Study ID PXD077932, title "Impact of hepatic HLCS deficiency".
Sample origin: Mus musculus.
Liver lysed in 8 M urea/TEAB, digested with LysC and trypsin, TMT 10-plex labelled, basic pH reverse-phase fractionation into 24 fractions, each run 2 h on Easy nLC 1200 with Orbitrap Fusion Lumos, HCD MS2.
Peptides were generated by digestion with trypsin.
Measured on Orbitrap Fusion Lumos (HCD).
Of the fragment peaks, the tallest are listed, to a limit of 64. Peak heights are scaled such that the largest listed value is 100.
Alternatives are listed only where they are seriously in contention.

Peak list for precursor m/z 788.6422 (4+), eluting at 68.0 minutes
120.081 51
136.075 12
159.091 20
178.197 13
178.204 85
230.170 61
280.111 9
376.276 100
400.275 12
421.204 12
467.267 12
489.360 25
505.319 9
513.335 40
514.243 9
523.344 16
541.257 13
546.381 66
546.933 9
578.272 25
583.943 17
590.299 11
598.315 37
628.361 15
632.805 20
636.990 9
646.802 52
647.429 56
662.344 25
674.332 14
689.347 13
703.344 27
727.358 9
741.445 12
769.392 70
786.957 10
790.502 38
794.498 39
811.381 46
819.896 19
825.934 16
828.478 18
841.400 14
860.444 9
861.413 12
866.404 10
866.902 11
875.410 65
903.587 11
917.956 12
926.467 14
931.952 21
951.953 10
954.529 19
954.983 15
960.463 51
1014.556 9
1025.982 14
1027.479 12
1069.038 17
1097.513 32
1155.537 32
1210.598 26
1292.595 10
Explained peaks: 376.276 is y1 +K(tmt) | 489.360 is y2 +L | 546.381 is y3 +G | 647.429 is y4 +T | 794.498 is y5 +F | 954.529 is y6 +C(cam) | 590.299 is b4 | 727.358 is b5 +H | 841.400 is b6 +N | 421.204 is b6++ | 1027.479 is b7 +W | 514.243 is b7++ | 1155.537 is b8 +Q | 578.272 is b8++ | 1292.595 is b9 +H | 646.802 is b9++ | 703.344 is b10++ +I | 811.381 is b12++ +TD | 541.257 is b12+++ | 875.410 is b13++ +Q | 583.943 is b13+++ | 931.952 is b14++ +I | 960.463 is b15++ +G | 1025.982 is b16++ +M | 866.404 is b13-H2O++ | 866.902 is b13-NH3++ | 951.953 is b15-NH3++ | 120.081 is Imm-F | 159.091 is Imm-W | 230.170 is intact tag
Top hit: (tmt)-EGSSHNWQHITDQIGMFC(cam)FTGLK(tmt) (firm)
Elemental formula: C134[13C]8H213N35[15N]2O40S2
Monoisotopic mass: 3150.5421 Da
Precursor error: -0.8 ppm
Matched intensity: 57%
Cleavages seen: 18 of 22
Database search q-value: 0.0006
Protein: Aspartate aminotransferase, mitochondrial (Got2, P05202)
Position in protein: 365-387
Order not fixed by the main ion series: E1-S4, T11-D12